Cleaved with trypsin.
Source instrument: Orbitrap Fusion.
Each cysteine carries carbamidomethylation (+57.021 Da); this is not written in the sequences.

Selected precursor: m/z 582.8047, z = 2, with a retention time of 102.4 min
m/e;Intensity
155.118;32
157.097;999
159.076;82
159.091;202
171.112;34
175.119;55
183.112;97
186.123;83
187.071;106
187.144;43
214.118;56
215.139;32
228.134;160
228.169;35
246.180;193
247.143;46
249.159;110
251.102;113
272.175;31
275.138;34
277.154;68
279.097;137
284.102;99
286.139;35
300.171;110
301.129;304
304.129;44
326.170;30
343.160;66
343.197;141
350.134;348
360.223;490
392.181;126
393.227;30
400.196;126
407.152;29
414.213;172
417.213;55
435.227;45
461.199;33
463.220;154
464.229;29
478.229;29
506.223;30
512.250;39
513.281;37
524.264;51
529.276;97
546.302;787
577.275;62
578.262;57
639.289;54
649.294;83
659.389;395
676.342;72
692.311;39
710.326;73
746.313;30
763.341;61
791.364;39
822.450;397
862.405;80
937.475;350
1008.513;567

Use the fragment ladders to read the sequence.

The neutral mass calculated from the precursor m/z 582.8047 and charge 2+ is 1163.595 Da.

Starting from water plus a proton (19.018), the y series reads from the C-terminus:
y2 246.180: +227.162 = a gap, perhaps K + V
y3 360.223: +114.043 = N
y4 546.302: +186.079 = W
y5 659.389: +113.087 = L/I
y6 822.450: +163.061 = Y
y7 937.475: +115.025 = D
y8 1008.513: +71.038 = A
From the final y ion to the full peptide (MH+): 156.09 = a gap, perhaps R, or G + V

With a proton (1.007) as the starting point, the b ladder from the N-terminus reads:
b 157.097: +156.090 = a gap, perhaps R, or G + V
b 228.134: +71.037 = A
b 343.160: +115.026 = D
b 506.223: +163.063 = Y

These singly charged ions give only part of the sequence: {156.090}ADYLWN{227.162}. L = Leu or Ile.

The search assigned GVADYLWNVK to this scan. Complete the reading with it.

156.090 = GV (calculated 156.090)
227.162 = VK (calculated 227.163)
The peptide's calculated mass is 1163.598 Da.

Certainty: 99%
Explained peaks: {"157.097": "b2", "159.076": "internal-AD-CO", "159.091": "immonium W", "171.112": "internal-VA", "186.123": "internal-NV-CO", "187.071": "internal-AD", "214.118": "internal-NV", "228.134": "b3", "228.169": "y2-H2O", "246.180": "y2", "249.159": "internal-YL-CO", "251.102": "internal-DY-CO", "272.175": "internal-LW-CO", "277.154": "internal-YL", "279.097": "internal-DY", "286.139": "internal-VAD", "300.171": "internal-LW", "301.129": "internal-WN", "343.160": "b4", "343.197": "y3-NH3", "350.134": "internal-ADY", "360.223": "y3", "392.181": "internal-DYL", "400.196": "internal-WNV", "414.213": "internal-LWN", "463.220": "internal-ADYL", "478.229": "a5", "506.223": "b5", "513.281": "internal-LWNV", "529.276": "y4-NH3", "546.302": "y4", "577.275": "internal-YLWN", "578.262": "internal-DYLW", "659.389": "y5", "822.450": "y6", "937.475": "y7", "1008.513": "y8"}